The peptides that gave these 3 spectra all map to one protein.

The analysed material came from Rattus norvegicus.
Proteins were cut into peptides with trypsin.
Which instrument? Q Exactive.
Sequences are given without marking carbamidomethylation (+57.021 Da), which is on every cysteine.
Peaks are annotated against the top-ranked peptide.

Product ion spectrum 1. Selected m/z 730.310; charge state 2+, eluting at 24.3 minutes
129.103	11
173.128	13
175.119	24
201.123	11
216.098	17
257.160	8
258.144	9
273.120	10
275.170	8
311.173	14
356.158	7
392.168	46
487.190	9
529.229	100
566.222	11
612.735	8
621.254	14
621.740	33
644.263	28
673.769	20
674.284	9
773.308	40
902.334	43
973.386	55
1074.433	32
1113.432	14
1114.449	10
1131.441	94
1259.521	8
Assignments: 529.229 y4; 1131.441 y10; 973.386 y8; 392.168 y3; 902.334 y7; 773.308 y6; 621.740 y11-NH3++; 1074.433 y9; 644.263 y5; 175.119 y1; 673.769 y12++; 216.098 internal SQ; 621.254 y11-H2O++; 1113.432 y10-H2O; 311.173 b3-H2O; 173.128 a2; 201.123 b2; 566.222 y10++; 273.120 internal SQG; 487.190 y8++; 1259.521 y11
Candidate peptides:
1) LSQGTAEEDHGCR - 90%

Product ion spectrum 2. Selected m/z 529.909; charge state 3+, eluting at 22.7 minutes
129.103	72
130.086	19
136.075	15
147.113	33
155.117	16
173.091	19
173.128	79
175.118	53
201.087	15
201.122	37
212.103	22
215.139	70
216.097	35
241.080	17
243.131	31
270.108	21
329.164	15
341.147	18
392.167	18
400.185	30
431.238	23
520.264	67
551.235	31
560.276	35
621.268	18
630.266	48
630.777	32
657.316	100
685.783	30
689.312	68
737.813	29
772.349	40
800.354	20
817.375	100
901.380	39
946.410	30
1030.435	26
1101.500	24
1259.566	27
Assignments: 657.316 y5; 173.128 a2; 129.103 y1-H2O; 520.264 y4; 630.266 y11++; 772.349 y6; 901.380 y7; 201.122 b2; 216.097 internal SQ; 147.113 y1; 551.235 y9++; 685.783 y12-NH3++; 737.813 y13++; 1259.566 y11; 1030.435 y8; 173.091 internal TA; 130.086 y1-NH3; 621.268 y11-H2O++; 329.164 y5++; 201.087 internal AE
Candidate peptides:
1) LSQGTAEEDHGCRK - 99%

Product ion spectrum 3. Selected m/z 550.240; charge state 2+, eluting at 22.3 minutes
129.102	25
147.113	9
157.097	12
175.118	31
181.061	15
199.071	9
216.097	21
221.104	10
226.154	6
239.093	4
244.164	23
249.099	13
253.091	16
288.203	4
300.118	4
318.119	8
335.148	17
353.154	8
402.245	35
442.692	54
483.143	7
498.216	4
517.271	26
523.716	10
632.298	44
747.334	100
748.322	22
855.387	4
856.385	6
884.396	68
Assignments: 747.334 y6; 884.396 y7; 442.692 y7++; 632.298 y5; 402.245 y3; 175.118 y1; 517.271 y4; 216.097 b2; 335.148 b3-H2O; 253.091 internal HD; 199.071 b2-NH3; 353.154 b3; 483.143 internal HDDD; 498.216 y8-NH3++; 288.203 y2
Candidate peptides:
1) SQHDDDNIR - 99%

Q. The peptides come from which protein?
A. C-type mannose receptor 2 (Mrc2, Q4TU93).

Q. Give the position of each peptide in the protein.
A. LSQGTAEEDHGCR (509-521), LSQGTAEEDHGCRK (509-522), SQHDDDNIR (774-782).

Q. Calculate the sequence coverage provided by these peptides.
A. That is 23 of 1480 residues, so 2%.